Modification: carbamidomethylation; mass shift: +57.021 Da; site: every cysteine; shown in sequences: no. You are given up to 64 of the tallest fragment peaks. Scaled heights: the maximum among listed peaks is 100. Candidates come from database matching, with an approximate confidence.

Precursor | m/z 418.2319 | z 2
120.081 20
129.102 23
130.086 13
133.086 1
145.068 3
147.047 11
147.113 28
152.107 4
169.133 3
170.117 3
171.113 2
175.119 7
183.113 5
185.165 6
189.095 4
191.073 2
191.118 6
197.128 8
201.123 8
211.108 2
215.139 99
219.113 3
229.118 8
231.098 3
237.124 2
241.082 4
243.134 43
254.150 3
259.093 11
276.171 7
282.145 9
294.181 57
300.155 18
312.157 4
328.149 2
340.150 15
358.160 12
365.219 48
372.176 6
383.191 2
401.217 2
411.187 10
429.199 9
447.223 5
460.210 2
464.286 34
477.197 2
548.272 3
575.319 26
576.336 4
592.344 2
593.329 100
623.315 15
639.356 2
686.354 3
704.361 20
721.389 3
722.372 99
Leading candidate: LEQ(deam)VAFK
Conf.: confident
Calculated mass: 834.4487 Da | Source protein: Cilia- and flagella-associated protein 45 (CFAP45, Q9UL16) | Measured neutral mass: 834.449 Da
Fragment ions: 120.081: immonium F, 129.102: y1-H2O, 130.086: y1-NH3, 147.113: y1, 171.113: internal-VA, 191.118: internal-AF-CO, 201.123: internal-Q(deam)V-CO, 215.139: a2, 219.113: internal-AF, 229.118: internal-Q(deam)V, 231.098: internal-EQ(deam)-CO, 241.082: internal-EQ(deam)-H2O, 243.134: b2, 259.093: internal-EQ(deam), 276.171: y2-H2O, 294.181: y2, 300.155: internal-Q(deam)VA, 340.150: internal-EQ(deam)V-H2O, 358.160: internal-EQ(deam)V, 365.219: y3, 372.176: b3, 429.199: internal-EQ(deam)VA, 447.223: internal-Q(deam)VAF, 464.286: y4, 593.329: y5, 704.361: y6-H2O, 722.372: y6

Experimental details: organism=Homo sapiens. Digest: trypsin. Acquired with HCD fragmentation.